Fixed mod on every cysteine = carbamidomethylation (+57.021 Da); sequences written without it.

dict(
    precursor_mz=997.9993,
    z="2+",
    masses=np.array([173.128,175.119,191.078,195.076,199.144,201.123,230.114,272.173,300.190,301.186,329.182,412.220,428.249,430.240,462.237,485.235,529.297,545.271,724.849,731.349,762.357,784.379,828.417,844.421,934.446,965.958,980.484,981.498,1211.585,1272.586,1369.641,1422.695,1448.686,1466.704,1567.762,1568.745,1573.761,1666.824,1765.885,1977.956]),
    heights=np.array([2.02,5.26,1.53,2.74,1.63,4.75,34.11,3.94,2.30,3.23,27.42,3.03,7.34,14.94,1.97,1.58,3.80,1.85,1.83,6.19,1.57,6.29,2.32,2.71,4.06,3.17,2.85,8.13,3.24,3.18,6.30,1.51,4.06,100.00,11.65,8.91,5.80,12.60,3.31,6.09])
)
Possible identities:
* TQVVTPGTTEHLWDASPR 0.99
Formula: C87H135N25O29
Precursor mass error: -0.9 ppm
Share of listed intensity explained: 85%
Protein's organism: Streptomyces rimosus
Neutral mass: 1993.984 Da
Peak annotations:
* 175.12 = y1
* 272.17 = y2
* 430.24 = y4
* 545.27 = y5
* 731.35 = y6
* 844.42 = y7
* 981.50 = y8
* 1211.59 = y10
* 1369.64 = y12
* 1466.70 = y13
* 1567.76 = y14
* 784.38 = y14^2
* 1666.82 = y15
* 1765.89 = y16
* 230.11 = b2
* 329.18 = b3
* 428.25 = b4
* 529.30 = b5
* 1448.69 = y13-H2O
* 724.85 = y13-H2O^2
* 301.19 = a3
* 173.13 = internal VT-CO
* 199.14 = internal VV
* 201.12 = internal VT
* 300.19 = internal VVT

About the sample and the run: Origin (species): Streptomyces rimosus subsp. rimosus. Conditions of this sample: material: cells. Peptides were generated by digestion with trypsin. Recorded on Q Exactive HF. Fragment m/z values are singly charged equivalents where a charge could be assigned, and as recorded otherwise.